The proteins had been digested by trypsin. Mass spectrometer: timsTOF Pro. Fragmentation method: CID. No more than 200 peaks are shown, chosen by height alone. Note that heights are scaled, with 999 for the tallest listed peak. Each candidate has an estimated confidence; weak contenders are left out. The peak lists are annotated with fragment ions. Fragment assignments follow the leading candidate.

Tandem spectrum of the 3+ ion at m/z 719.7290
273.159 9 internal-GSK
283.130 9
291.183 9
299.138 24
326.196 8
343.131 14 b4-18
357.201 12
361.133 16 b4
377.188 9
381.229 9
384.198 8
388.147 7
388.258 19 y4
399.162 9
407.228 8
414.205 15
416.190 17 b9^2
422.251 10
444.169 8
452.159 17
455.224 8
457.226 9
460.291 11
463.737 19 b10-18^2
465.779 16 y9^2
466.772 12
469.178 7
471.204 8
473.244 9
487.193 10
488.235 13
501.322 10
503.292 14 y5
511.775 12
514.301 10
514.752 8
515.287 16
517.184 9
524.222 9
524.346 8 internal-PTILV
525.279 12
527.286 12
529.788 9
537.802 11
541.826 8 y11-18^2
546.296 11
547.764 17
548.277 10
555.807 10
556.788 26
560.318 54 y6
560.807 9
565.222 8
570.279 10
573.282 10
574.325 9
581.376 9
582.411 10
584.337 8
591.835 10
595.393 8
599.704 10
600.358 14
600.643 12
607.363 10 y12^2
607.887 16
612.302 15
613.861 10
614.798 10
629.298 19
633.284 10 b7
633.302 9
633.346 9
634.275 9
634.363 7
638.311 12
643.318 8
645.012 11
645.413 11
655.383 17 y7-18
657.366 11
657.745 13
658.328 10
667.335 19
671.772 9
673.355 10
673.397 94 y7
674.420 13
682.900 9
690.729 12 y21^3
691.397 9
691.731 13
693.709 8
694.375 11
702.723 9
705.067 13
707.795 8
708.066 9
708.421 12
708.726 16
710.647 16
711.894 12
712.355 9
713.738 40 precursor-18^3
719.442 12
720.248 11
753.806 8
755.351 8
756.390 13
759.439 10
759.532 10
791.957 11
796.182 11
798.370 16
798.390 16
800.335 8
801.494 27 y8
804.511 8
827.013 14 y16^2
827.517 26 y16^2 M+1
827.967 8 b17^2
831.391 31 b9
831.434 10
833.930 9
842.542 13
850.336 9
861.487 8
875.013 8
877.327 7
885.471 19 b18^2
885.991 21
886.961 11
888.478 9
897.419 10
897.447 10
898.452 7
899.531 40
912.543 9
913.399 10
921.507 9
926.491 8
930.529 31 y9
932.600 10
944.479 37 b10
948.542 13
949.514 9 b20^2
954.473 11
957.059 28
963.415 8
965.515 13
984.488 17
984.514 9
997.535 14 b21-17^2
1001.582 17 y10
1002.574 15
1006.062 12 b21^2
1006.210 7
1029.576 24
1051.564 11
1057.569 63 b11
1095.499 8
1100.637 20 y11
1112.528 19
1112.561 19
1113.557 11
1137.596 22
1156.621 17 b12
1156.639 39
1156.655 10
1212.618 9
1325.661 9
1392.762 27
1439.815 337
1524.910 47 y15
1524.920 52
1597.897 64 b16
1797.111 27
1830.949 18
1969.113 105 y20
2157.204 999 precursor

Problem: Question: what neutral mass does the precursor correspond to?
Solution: Mass (neutral) 2156.165 Da, computed as (m/z − 1.00728) × 3.

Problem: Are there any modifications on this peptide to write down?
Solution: The answer is no.

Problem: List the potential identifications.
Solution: STGDGSKPTILVAEKLGDAGIK
Probability: 99%
Could also be: none in contention